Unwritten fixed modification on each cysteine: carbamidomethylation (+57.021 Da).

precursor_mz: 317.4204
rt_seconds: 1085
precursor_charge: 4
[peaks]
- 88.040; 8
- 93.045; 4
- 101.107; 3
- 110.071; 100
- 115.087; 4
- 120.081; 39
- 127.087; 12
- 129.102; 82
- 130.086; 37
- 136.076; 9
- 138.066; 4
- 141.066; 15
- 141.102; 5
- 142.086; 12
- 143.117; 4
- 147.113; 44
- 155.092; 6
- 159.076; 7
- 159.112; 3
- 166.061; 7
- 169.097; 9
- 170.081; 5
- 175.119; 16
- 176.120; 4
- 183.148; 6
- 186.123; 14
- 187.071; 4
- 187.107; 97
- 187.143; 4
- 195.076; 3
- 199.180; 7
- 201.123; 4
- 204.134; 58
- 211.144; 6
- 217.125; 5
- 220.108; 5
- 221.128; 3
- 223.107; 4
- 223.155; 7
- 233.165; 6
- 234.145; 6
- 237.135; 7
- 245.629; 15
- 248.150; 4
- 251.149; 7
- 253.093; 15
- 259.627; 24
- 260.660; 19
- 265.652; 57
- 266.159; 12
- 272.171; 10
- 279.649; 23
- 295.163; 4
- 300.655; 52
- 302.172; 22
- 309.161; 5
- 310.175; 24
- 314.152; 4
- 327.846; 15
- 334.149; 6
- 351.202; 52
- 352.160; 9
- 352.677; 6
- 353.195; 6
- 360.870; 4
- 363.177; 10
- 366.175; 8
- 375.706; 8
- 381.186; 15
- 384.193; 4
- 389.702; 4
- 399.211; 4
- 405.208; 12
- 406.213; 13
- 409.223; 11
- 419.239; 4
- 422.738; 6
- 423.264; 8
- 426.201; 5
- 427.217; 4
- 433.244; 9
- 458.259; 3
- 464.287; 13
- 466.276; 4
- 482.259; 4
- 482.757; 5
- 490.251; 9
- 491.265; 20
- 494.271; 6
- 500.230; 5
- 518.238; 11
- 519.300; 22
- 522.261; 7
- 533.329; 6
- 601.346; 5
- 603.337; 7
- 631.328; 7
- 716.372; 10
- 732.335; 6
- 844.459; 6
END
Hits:
#1 ADVHKDHIFGK - 99%
Chemical formula: C57H87N17O16 | Monoisotopic mass: 1265.6517 Da | Explained intensity: 50% | Bond coverage: 10 of 10 | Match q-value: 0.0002 | Source protein: RP-L5e (MEDL_49987, A0A8S3U208) | Order not shown by the fragments: none
Interpreted peaks: 88.04 imm(D), 101.11 imm(K), 110.07 imm(H), 120.08 imm(F), 129.10 y1-H2O, 130.09 y1-NH3, 147.11 y1, 159.08 a2, 186.12 y2-H2O, 187.07 b2, 187.11 y2-NH3, 201.12 y5 3+, 204.13 y2, 327.85 y8 3+, 351.20 y3, 352.16 DVH internal, 360.87 y9 3+, 366.18 DHI internal, 381.19 HKD internal, 399.21 y10 3+, 422.74 y7 2+, 464.29 y4, 482.26 y8-H2O 2+, 482.76 y8-NH3 2+, 491.27 y8 2+, 494.27 KDHI internal, 601.35 y5, 716.37 y6, 844.46 y7

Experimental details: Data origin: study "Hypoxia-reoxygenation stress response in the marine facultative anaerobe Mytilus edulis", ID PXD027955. This one is from Mytilus edulis. The sample: material: digestive gland mitochondria; extract: phosphoprotein enrichment; treatment: normoxic control. Proteolysis: trypsin. Analysis was carried out on Q Exactive.